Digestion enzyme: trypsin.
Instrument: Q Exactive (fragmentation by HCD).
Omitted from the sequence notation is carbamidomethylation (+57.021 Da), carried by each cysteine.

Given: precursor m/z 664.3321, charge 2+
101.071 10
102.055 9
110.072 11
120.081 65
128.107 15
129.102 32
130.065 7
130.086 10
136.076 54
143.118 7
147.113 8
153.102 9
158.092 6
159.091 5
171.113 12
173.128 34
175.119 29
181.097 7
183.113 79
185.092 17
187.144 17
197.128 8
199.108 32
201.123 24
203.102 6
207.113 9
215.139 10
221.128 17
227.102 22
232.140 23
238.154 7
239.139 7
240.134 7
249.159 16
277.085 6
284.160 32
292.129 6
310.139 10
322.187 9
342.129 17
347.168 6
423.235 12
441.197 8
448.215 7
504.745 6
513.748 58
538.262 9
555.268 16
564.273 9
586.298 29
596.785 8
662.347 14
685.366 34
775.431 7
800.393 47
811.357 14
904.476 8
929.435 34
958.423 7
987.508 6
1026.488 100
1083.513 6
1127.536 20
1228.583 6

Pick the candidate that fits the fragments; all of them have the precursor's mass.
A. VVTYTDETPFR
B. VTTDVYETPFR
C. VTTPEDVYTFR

C; VTTPEDVYTFR. b and y ion matches: 3 for A, 8 for B and 13 for C.

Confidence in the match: 0.99
Peak labels: 1026.488 (y8) | 183.113 (b2-H2O) | 120.081 (imm F) | 513.748 (y8^2) | 136.076 (imm Y) | 800.393 (y6) | 173.128 (a2) | 685.366 (y5) | 929.435 (y7) | 284.160 (b3-H2O) | 199.108 (TP internal) | 586.298 (y4) | 175.119 (y1) | 201.123 (b2) | 227.102 (PE internal) | 1127.536 (y9) | 342.129 (PED internal) | 185.092 (TT-H2O internal) | 555.268 (y9-H2O^2) | 171.113 (TP-CO internal) | 423.235 (y3) | 322.187 (y2) | 564.273 (y9^2) | 102.055 (imm E) | 441.197 (PEDV internal) | 181.097 (TP-H2O internal) | 203.102 (TT internal) | 1228.583 (y10) | 158.092 (y1-NH3) | 504.745 (y8-H2O^2)